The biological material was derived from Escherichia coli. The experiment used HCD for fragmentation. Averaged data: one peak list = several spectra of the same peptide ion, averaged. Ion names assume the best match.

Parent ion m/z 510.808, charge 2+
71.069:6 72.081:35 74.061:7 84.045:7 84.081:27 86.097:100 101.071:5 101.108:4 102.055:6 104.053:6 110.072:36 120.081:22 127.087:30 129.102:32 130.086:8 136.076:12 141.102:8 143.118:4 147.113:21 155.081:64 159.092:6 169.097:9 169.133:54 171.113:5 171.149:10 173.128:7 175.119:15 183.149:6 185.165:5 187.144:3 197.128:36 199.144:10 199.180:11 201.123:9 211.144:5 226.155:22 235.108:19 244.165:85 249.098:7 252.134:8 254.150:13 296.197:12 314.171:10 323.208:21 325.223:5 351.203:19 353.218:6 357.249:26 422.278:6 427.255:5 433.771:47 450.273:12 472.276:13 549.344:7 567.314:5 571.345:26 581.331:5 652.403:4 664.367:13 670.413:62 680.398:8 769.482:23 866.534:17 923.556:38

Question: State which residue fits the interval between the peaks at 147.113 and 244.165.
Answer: Delta = 97.052; match: proline (P) (residue mass 97.053).

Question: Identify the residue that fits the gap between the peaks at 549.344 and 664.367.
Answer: A gap of 115.023 fits aspartate (D), residue mass 115.027.

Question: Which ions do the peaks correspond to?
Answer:
147.113,y1
244.165,y2
357.249,y3
472.276,y4
571.345,y5
670.413,y6
769.482,y7
866.534,y8
433.771,y8++
923.556,y9
155.081,b2
252.134,b3
351.203,b4
450.273,b5
549.344,b6
664.367,b7
129.102,y1-H2O
130.086,y1-NH3
226.155,y2-H2O
652.403,y6-H2O
127.087,a2
323.208,a4
422.278,a5
169.133,PV-CO internal
171.149,VV-CO internal
183.149,LP-CO internal
197.128,PV internal
199.144,VV internal
211.144,LP internal
254.150,GPV internal
296.197,PVV internal
314.171,VVD internal
353.218,GPVV internal
427.255,VVDL internal
72.081,imm(V)
84.081,imm(K-NH3)
86.097,imm(L/I)
101.108,imm(K)

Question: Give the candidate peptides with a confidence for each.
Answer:
1. PGPVVVDLPK: 0.99